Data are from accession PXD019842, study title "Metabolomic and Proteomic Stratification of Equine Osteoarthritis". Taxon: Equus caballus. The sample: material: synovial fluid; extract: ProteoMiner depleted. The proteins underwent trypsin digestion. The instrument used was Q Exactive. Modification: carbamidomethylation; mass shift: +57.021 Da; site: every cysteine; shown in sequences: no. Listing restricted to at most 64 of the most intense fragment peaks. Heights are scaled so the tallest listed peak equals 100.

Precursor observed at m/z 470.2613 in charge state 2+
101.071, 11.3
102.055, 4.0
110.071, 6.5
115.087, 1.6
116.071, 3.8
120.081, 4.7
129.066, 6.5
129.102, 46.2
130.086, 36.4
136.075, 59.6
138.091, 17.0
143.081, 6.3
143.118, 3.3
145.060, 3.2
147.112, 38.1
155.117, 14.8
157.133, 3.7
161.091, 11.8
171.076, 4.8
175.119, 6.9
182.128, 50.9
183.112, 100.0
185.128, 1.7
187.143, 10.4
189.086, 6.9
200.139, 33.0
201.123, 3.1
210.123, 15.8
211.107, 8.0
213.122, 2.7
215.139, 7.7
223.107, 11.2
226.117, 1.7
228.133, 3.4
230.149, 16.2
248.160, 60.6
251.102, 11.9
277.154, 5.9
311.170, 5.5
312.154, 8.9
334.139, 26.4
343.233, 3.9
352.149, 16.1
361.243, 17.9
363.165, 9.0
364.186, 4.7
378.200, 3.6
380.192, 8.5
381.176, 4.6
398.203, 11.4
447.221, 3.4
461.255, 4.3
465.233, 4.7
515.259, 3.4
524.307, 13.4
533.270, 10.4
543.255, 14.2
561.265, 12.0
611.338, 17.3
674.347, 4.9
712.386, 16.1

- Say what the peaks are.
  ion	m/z
a1	101.071
y1-H2O	129.102
y1-NH3	130.086
Y immonium	136.075
y1	147.112
internal TS-CO	161.091
internal TS-H2O	171.076
internal VT-H2O	183.112
internal LT-CO	187.143
internal TS	189.086
a2	200.139
internal VT	201.123
b2-H2O	210.123
b2-NH3	211.107
internal LT	215.139
internal SY-CO	223.107
b2	228.133
y2-H2O	230.149
y2	248.160
internal SY	251.102
internal YL	277.154
b3-H2O	311.170
b3-NH3	312.154
internal TSY-H2O	334.139
y3-H2O	343.233
internal TSY	352.149
y3	361.243
internal SYL	364.186
internal YLT	378.200
b4-H2O	398.203
precursor-H2O²⁺	461.255
internal TSYL	465.233
y4	524.307
b5-H2O	561.265
y5	611.338
b6-H2O	674.347
y6	712.386

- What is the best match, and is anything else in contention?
  QVTSYLTK - 0.99

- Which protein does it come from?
  Cytosolic non-specific dipeptidase (CNDP2, F7B5P1), residues 356 to 363 (not unique: other genes encoding it, 1).

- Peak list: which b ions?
  b2.

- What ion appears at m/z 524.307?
  For m/z 524.307, the assignment is y4: the last 4 residues (YLTK), charge 1+.